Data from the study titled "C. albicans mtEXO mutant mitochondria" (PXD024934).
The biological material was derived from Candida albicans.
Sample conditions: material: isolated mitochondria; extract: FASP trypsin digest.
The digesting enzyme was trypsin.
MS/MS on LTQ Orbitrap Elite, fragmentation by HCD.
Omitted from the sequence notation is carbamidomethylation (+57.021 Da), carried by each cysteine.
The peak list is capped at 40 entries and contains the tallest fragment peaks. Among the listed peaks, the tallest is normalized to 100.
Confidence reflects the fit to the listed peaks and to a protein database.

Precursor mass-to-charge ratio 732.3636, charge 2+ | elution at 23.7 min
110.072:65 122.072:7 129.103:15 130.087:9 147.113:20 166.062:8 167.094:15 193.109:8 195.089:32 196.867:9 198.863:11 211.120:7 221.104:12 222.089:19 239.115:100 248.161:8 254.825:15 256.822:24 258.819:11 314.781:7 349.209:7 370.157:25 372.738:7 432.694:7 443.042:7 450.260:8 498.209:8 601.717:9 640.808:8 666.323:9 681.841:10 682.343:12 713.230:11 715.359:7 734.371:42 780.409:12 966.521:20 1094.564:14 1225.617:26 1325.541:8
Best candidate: THMQSVTTQTTTK - 99%
Modifications: none | Calculated monoisotopic mass: 1462.7086 Da | Mass error: +2.8 ppm | Intensity explained: 58% | Bonds covered: 9 of 12 | Source protein: Eukaryotic translation initiation factor 3 subunit A (RPG1A, Q59PL9) | Residues: 240-252 | Taxon: Candida albicans
Ions assigned: y1 +K = 147.11, y2 +T = 248.16, y3 +T = 349.21, y4 +T = 450.26, y7 +TTQ = 780.41, y9 +SV = 966.52, y10 +Q = 1094.56, y11 +M = 1225.62, y12++ +H = 681.84, b2 +TH = 239.12, b3 +M = 370.16, b4 +Q = 498.21, y1-H2O = 129.10, y1-NH3 = 130.09, b2-H2O = 221.10, a2 = 211.12, imm. H = 110.07, y12++ M+1 = 682.34